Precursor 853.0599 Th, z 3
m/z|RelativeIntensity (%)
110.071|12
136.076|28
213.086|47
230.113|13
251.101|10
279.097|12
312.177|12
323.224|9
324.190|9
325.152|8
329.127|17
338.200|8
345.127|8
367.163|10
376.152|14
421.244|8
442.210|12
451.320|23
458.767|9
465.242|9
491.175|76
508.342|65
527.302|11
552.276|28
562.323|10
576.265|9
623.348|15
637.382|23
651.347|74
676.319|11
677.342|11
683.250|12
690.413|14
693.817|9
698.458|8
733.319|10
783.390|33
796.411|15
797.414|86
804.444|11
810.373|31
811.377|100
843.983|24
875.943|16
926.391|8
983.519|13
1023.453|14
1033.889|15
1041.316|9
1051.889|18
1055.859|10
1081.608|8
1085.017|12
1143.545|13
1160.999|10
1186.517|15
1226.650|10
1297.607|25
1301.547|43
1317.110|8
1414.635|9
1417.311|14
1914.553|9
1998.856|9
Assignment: (+304.21)-C(+57.02)SVC(+57.02)PDYDLC(+57.02)SVC(+57.02)EGK(+304.21)
Match confidence: confident, 99%
Error: -1.4 ppm
Explained intensity: 57%
Cleavages seen: 13 of 15
Source protein: Sequestosome-1 (SQSTM1, Q13501)
Protein's organism: Homo sapiens
Interpreted peaks:
451.320: y1
508.342: y2
637.382: y3
797.414: y4
983.519: y6
1143.545: y7
465.242: b1
552.276: b2
651.347: b3
811.377: b4
1023.453: b6
1186.517: b7
1301.547: b8
1414.635: b9
623.348: a3
213.086: PD internal
251.101: DY-CO internal
279.097: DY internal
376.152: PDY internal
491.175: PDYD internal
136.076: imm. Y

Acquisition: Taxon: Homo sapiens. Recorded for this sample: run type: fraction series; material: spinal cord tissue; extract: high-pH reversed-phase peptide fraction; fraction: 62. The peptides come from proteins digested with trypsin. Which instrument and fragmentation? Orbitrap Astral and HCD.